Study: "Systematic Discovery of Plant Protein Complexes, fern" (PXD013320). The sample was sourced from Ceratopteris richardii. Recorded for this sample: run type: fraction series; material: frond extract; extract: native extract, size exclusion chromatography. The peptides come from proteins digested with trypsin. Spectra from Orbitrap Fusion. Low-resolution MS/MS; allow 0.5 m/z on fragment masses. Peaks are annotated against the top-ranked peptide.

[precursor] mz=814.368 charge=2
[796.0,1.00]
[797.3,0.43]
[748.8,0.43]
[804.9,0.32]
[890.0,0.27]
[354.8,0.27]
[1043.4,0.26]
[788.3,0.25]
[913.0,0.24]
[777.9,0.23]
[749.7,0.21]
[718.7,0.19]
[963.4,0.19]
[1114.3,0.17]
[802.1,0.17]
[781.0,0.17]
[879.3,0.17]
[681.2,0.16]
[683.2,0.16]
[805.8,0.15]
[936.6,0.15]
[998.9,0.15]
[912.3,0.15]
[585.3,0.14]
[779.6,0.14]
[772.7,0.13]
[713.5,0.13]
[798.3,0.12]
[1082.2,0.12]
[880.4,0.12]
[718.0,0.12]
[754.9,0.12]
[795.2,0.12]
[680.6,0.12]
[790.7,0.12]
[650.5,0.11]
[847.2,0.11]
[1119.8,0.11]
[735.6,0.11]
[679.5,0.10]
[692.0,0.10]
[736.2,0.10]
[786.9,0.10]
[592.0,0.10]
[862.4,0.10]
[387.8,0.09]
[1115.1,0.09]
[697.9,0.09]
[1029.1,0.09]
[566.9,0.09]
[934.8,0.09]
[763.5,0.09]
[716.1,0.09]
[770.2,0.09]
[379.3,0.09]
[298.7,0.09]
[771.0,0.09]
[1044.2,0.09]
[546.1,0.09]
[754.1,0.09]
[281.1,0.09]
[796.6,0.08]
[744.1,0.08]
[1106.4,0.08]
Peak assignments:
- precursor-18^2, 804.9
- y9, 1043.4
- y10, 1114.3
- b8, 879.3
- b9, 936.6
- y8, 912.3
- b6, 585.3
- y10 13C, 1115.1
Candidates, best first:
1. LIDTAAMYGDGESER 90%
Chemical formula: C67H106N18O27S
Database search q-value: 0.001
Species: Ceratopteris richardii
Neutral mass: 1626.721 Da
Order not fixed by the main ion series: L1-A5, D10-R15